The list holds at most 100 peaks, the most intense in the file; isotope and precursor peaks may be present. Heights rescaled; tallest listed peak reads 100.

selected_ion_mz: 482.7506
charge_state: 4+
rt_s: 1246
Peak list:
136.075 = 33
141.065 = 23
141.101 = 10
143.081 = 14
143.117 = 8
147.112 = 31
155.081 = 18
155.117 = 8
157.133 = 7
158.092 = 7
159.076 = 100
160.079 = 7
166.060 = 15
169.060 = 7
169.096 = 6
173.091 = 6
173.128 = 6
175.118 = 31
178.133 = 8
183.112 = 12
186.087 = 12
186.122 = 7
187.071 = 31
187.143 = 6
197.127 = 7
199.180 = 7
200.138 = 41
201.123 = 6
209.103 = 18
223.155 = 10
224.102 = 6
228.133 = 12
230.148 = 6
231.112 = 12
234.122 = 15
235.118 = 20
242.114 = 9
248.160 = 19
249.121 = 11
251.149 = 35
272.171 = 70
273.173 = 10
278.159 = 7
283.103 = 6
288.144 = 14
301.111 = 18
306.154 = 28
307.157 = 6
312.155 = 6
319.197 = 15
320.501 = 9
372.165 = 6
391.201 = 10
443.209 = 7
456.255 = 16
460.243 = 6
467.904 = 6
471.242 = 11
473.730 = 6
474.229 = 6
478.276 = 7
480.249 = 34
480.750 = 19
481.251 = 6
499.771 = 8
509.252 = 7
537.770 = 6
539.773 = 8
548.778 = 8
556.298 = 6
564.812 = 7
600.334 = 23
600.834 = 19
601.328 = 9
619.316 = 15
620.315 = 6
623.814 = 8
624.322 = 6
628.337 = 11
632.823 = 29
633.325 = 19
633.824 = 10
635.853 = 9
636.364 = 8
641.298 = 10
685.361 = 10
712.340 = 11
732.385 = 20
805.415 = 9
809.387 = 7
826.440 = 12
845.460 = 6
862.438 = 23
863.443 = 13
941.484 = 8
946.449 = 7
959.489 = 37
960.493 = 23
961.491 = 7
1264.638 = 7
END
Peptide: DANILHPAHPGSVYHATK [confident, 99%]
Calculated mass: 1926.9700 Da
Precursor error: +1.7 ppm
Matched intensity: 48%
Bonds covered: 13 of 17
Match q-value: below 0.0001
Protein: NAD-dependent epimerase/dehydratase domain-containing protein (PTTT1_LOCUS6303, A0A8J9S0J9)
Species: Phaeodactylum tricornutum
Observed mass: 1926.973 Da
Fragment annotation:
* 147.112 = y1
* 248.160 = y2
* 319.197 = y3
* 456.255 = y4
* 619.316 = y5
* 805.415 = y7
* 862.438 = y8
* 959.489 = y9
* 480.249 = y9(2+)
* 320.501 = y9(3+)
* 548.778 = y10(2+)
* 1264.638 = y12
* 632.823 = y12(2+)
* 467.904 = y13(3+)
* 187.071 = b2
* 301.111 = b3
* 230.148 = y2-H2O
* 941.484 = y9-H2O
* 471.242 = y9-H2O(2+)
* 539.773 = y10-H2O(2+)
* 623.814 = y12-H2O(2+)
* 169.060 = b2-H2O
* 283.103 = b3-H2O
* 159.076 = a2
* 224.102 = int. PGS-H2O
* 242.114 = int. PGS
* 306.154 = int. HPA
* 372.165 = int. YHA
* 478.276 = int. NILH
* 641.298 = int. PGSVYH
* 136.075 = immonium Y
* 160.079 = a2 isotope
* 307.157 = int. HPA isotope
* 480.750 = y9(2+) isotope
* 481.251 = y9(2+) 2nd isotope
* 620.315 = y5 isotope
* 633.325 = y12(2+) isotope
* 633.824 = y12(2+) 2nd isotope
* 863.443 = y8 isotope
* 960.493 = y9 isotope
* 961.491 = y9 2nd isotope

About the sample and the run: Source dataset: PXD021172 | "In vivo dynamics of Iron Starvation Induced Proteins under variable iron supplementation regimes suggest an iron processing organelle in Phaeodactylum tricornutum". The sample analysed here came from Phaeodactylum tricornutum. The study follows the in vivo localisation of fluorescently tagged iron starvation induced proteins in the diatom Phaeodactylum tricornutum under different iron sources and iron status. A global proteomic analysis compared iron-deficient cells with iron-deficient cells exposed to the siderophore-analogue gallium-desferrichrome (Ga(III)-DFCH) to identify cellular responses to siderophores. Sample conditions: material: cells. Enzyme: trypsin. Spectrometer: Q Exactive Plus.